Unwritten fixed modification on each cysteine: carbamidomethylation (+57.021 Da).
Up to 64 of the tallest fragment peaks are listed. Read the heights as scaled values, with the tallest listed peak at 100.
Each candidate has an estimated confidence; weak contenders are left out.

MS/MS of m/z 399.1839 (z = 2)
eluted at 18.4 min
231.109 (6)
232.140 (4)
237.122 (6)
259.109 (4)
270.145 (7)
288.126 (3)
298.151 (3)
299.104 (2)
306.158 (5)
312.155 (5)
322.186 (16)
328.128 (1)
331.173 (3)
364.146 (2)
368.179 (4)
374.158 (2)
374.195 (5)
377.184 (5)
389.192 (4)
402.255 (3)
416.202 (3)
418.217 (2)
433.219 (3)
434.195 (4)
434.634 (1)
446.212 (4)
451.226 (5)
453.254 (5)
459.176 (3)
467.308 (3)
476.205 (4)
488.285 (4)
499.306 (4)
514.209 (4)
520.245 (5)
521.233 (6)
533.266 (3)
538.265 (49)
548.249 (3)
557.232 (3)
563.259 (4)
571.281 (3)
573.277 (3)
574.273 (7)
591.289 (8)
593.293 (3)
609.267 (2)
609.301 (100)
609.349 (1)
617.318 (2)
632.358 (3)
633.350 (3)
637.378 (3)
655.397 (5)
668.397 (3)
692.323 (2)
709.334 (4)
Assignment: GMASEFR
Assignment confidence: near certain
Modifications: none
Bonds covered: 4 of 6
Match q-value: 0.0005
Protein match: Sec-independent protein translocase protein TatB (tatB, B8GX56)
Position in protein: 42-48
Organism: Caulobacter vibrioides
Order not fixed by the main ion series: G1-M2, F6-R7
Ions assigned:
322.19: y2
433.22: y3-H2O
434.20: y3-NH3
451.23: y3
520.25: y4-H2O
521.23: y4-NH3
538.27: y4
591.29: y5-H2O
609.30: y5

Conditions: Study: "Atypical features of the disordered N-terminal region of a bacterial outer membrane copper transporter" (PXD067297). The sample was prepared from Caulobacter vibrioides NA1000. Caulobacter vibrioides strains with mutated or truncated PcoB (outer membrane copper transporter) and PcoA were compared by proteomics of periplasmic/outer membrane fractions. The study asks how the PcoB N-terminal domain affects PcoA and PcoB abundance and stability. Sample details: strain: NA1000; medium: PYE. The peptides come from proteins digested with trypsin. Spectrometer: timsTOF Pro.